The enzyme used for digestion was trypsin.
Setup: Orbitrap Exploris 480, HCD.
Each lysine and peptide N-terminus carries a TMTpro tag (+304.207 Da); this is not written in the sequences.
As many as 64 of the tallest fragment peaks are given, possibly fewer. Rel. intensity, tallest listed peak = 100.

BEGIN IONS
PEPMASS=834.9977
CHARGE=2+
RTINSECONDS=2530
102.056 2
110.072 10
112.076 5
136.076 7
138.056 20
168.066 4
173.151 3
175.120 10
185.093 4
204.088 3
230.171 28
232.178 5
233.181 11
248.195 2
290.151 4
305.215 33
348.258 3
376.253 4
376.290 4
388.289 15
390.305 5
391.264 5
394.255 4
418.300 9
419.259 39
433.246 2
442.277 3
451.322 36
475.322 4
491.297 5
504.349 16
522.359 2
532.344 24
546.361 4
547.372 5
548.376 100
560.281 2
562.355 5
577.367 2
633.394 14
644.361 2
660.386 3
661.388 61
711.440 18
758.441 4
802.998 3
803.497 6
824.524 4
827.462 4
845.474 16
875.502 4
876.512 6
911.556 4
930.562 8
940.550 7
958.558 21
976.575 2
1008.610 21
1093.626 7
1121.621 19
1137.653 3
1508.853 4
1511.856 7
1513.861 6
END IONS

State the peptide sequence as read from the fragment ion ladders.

Precursor m/z 834.9977 at 2+ works out to 1667.981 Da neutral mass.

y series, reading in from the C-terminus, initial value water plus a proton (19.018):
y1 451.322: +432.304 = K(+304.21)
y2 548.376: +97.054 = P
y3 711.440: +163.064 = Y
y4 824.524: +113.084 = L/I
y5 911.556: +87.032 = S
y6 1008.610: +97.054 = P
y7 1137.653: +129.043 = E
Difference between MH+ and the last y ion: 531.34 = perhaps A + R, or L/I + N, or Q + V, after taking off the terminal +304.21 (order unknown)

b series, N-terminal residue first, counted from a proton (1.007):
b1 419.259: +418.252 = N with the terminal +304.21
b2 532.344: +113.085 = L/I
b3 661.388: +129.044 = E
b4 758.441: +97.053 = P
b5 845.474: +87.033 = S
b6 958.558: +113.084 = L/I
b7 1121.621: +163.063 = Y
Subtract the last b ion from the whole peptide (MH+, less water): 529.36 = perhaps K(+304.21) + P (order unknown)

Peptide matched to the spectrum: NIEPSLYPK, computed mass 1667.974 Da. These steps cannot tell L from I.

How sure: 0.99
Fragment assignments: y1 451.322, y2 548.376, y3 711.440, y4 824.524, y5 911.556, y6 1008.610, y7 1137.653, b1 419.259, b2 532.344, b3 661.388, b4 758.441, b5 845.474, b6 958.558, b7 1121.621, b3-NH3 644.361, b5-H2O 827.462, b6-H2O 940.550, a1 391.264, a2 504.349, a3 633.394, a6 930.562, a7 1093.626, int(PS) 185.093, Imm-E 102.056, Imm-Y 136.076, whole tag 305.215